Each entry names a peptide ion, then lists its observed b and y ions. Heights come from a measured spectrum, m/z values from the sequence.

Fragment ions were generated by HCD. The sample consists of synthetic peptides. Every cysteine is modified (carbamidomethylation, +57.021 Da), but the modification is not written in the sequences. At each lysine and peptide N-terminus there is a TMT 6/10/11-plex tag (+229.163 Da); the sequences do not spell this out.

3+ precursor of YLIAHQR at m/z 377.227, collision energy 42
175.119 380 y1
220.622 110 y3++
256.140 20 y4++
303.178 210 y2
393.234 999 b1
440.236 140 y3
506.318 370 b2
511.274 170 y4
619.402 60 b3
624.358 20 y5

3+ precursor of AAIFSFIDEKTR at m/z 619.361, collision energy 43
175.119 500 y1
276.167 110 y2
301.207 569 b1
317.216 210 y3++
372.244 949 b2
381.737 979 y4++
439.251 70 y5++
485.328 999 b3
495.793 60 y6++
569.327 70 y7++
612.843 90 y8++
632.397 549 b4
633.424 200 y3
686.377 170 y9++
719.429 519 b5
742.919 100 y10++
762.467 230 y4
778.438 130 y11++
790.958 50 b10++
841.482 100 b11++
866.497 200 b6
877.494 170 y5
979.581 50 b7
990.578 90 y6
1094.608 150 b8
1137.646 100 y7
1224.679 160 y8
1371.747 130 y9

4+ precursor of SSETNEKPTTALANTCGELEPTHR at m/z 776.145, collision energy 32
175.119 140 y1
255.643 90 y4++
312.178 50 y2
317.202 20 b1
376.706 20 y6++
404.234 10 b2
413.226 40 y3
441.227 10 y7++
469.738 30 y8++
510.278 779 y4
533.277 50 b3
549.753 70 y9++
600.277 60 y10++
617.838 999 b7++
634.325 30 b4
639.321 300 y5
666.364 20 b8++
692.817 10 y12++
716.888 80 b9++
748.367 40 b5
749.359 30 y13++
752.405 340 y6
767.412 210 b10++
802.930 799 b11++
859.472 639 b12++
877.410 60 b6
881.448 120 y7
894.991 599 b13++
938.469 529 y8
952.012 330 b14++
976.487 10 b23+++
1002.536 110 b15++
1098.500 260 y9
1111.062 20 b17++
1175.583 50 b18++
1199.547 100 y10
1234.668 30 b7
1313.590 70 y11
1384.627 30 y12